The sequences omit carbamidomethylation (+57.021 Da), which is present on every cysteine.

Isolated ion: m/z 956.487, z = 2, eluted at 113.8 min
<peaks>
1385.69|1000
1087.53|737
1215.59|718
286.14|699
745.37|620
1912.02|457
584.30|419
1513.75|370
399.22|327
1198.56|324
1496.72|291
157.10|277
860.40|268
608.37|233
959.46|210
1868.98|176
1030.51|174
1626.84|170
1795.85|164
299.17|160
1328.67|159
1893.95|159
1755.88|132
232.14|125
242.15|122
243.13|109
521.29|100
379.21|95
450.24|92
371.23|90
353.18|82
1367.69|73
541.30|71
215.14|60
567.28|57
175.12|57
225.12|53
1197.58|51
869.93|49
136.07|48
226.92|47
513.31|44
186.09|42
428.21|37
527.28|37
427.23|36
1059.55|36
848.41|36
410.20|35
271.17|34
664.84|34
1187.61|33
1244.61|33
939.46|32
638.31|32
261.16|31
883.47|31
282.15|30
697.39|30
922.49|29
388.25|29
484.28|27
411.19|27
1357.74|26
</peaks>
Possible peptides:
  (carb)-LELQGIQGAVDHSAAFGR (prob. 0.90)
PTMs: carbamylation on the N-terminus | Calculated monoisotopic mass: 1910.9599 Da | Explained intensity: 81% | Measured neutral mass: 1910.959 Da | Residues the ladder does not order: H12-S13
Matched peaks:
157.10,b1
175.12,y1
186.09,int(QG)
215.14,int(EL-CO)
225.12,int(EL-H2O)
232.14,y2
242.15,int(LQ)
243.13,int(EL)
286.14,b2
299.17,int(LQG)
371.23,a3
379.21,y3
399.22,b3
427.23,int(QGIQ)
428.21,int(ELQG)
450.24,y4
521.29,y5
527.28,b4
567.28,b5-NH3
584.30,b5
664.84,y13++
697.39,b6
745.37,y7
860.40,y8
869.93,y17-NH3++
959.46,y9
1030.51,y10
1087.53,y11
1197.58,y12-H2O
1198.56,y12-NH3
1215.59,y12
1328.67,y13
1367.69,y14-H2O
1385.69,y14
1496.72,y15-NH3
1513.75,y15
1626.84,y16
1755.88,y17

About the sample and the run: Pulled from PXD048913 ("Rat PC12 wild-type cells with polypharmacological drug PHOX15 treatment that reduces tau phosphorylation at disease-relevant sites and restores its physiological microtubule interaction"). The biological material was derived from Rattus norvegicus. Proteins were proteolysed with trypsin. Acquired on Q Exactive.